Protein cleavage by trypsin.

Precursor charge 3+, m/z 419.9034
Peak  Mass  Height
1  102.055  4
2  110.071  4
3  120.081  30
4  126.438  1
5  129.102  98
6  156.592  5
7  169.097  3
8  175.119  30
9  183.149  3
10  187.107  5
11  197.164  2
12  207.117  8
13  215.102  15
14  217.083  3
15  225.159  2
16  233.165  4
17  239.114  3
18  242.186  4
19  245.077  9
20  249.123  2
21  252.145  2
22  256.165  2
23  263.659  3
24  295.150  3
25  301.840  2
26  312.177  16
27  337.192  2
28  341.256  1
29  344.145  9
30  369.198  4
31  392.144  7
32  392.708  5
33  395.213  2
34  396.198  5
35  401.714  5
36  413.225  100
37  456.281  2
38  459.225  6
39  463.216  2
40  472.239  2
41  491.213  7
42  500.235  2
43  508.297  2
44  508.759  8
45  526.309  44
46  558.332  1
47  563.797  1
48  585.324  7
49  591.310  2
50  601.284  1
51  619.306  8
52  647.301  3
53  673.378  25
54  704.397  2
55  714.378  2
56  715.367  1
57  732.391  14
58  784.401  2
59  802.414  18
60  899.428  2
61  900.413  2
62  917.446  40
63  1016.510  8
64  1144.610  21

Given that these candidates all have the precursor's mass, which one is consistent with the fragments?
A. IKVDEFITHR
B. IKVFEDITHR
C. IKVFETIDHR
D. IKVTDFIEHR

A
Totals of matched b and y ions: 21 for A, 15 for B, 10 for C and 11 for D.

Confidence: 0.99
Identified fragments: y1 (175.119) | y2 (312.177) | y2++ (156.592) | y3 (413.225) | y3++ (207.117) | y4 (526.309) | y4++ (263.659) | y5 (673.378) | y5++ (337.192) | y6 (802.414) | y6++ (401.714) | y7 (917.446) | y7++ (459.225) | y8 (1016.510) | y8++ (508.759) | y9 (1144.610) | b2 (242.186) | b3 (341.256) | b4 (456.281) | b5 (585.324) | b6 (732.391) | y2-NH3 (295.150) | y3-H2O (395.213) | y3-NH3 (396.198) | y4-H2O (508.297) | y6-H2O++ (392.708) | y7-H2O (899.428) | y7-NH3 (900.413) | y9-H2O++ (563.797) | b2-NH3 (225.159) | b6-H2O (714.378) | b6-NH3 (715.367) | a6 (704.397) | VD-CO internal (187.107) | VD internal (215.102) | DE-CO internal (217.083) | TH internal (239.114) | DE internal (245.077) | VDE internal (344.145) | DEF internal (392.144) | KVDE internal (472.239) | VDEF internal (491.213) | imm E (102.055) | imm H (110.071) | imm F (120.081)